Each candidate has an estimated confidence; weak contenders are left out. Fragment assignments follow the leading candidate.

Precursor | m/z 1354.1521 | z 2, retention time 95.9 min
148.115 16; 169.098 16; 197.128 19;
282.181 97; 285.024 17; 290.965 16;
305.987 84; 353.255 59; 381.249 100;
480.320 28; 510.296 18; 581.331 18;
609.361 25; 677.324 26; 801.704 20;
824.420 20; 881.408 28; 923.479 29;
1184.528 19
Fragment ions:
* 677.32 = y5
* 881.41 = y7 +GF
* 1184.53 = y10 +SSE
* 197.13 = b2 +VP
* 381.25 = b4 +AL
* 480.32 = b5 +V
* 609.36 = b6 +E
* 923.48 = b10
* 353.26 = a4
* 169.10 = internal PA
* 282.18 = internal PAL
* 581.33 = internal PALVEA
Suggested sequence: VPALVEAGADVLC(+57.02)IDSSEGFSEWQK
Assignment confidence: 90%
Other possibilities: none found
Theoretical neutral mass: 2706.2847 Da | Cleavages seen: 8 of 24 | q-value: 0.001 | Species: Clostridioides difficile | Observed mass: 2706.290 Da

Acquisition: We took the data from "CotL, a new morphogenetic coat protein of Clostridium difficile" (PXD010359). Taxon: Clostridioides difficile 630. The sample: strain: 630; material: spores; extract: total spore proteins, urea 8 M. Peptides were produced with trypsin as the protease. The peptide ions were fragmented by HCD; the mass spectrometer was Q Exactive HF.